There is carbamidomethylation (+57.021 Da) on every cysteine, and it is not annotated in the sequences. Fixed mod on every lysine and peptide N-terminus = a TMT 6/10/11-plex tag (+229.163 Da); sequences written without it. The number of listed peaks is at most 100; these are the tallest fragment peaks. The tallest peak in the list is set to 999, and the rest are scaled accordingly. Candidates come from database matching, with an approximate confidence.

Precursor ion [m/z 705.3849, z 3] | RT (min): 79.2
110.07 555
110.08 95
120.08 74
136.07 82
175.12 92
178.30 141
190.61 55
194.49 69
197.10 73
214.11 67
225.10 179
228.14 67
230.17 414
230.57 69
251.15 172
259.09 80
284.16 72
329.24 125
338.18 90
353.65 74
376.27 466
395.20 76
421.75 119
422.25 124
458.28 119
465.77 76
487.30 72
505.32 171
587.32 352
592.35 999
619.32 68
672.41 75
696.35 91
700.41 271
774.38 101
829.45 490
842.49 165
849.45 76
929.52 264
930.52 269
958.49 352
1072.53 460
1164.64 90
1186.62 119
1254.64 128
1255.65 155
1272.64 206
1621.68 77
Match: VEELEENISHLSEK
Match confidence: 0.99
Competing matches: n/a
Mods: only the fixed ones
Molecular formula: C86[13C]8H154N20[15N]2O32
Share of listed intensity explained: 80%
Backbone bonds with an ion: 12 of 13
Neutral mass: 2113.133 Da
Order taken from the database: H10-L11
Identified fragments: 110.07 imm H, 197.10 internal SH-CO, 225.10 internal SH, 230.17 intact tag, 251.15 internal HL, 259.09 internal EE, 329.24 b1, 338.18 internal ISH, 376.27 y1, 421.75 y5++, 422.25 y5++ isotope, 458.28 b2, 505.32 y2, 587.32 b3, 592.35 y3, 672.41 a4, 696.35 b10-H2O++, 700.41 b4, 829.45 b5, 842.49 y5, 929.52 y6, 930.52 y6 isotope, 958.49 b6, 1072.53 b7, 1254.64 b9-H2O, 1255.65 b9-H2O isotope, 1272.64 b9

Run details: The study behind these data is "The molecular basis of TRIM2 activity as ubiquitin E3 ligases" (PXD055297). The study's record names Homo sapiens and Mus musculus. Sample details: method: TMT isobaric labelling, high pH reversed-phase fractionation, nanoLC-MS/MS DDA; fraction: fraction 10. Proteins were proteolysed with trypsin. Frag. method: HCD.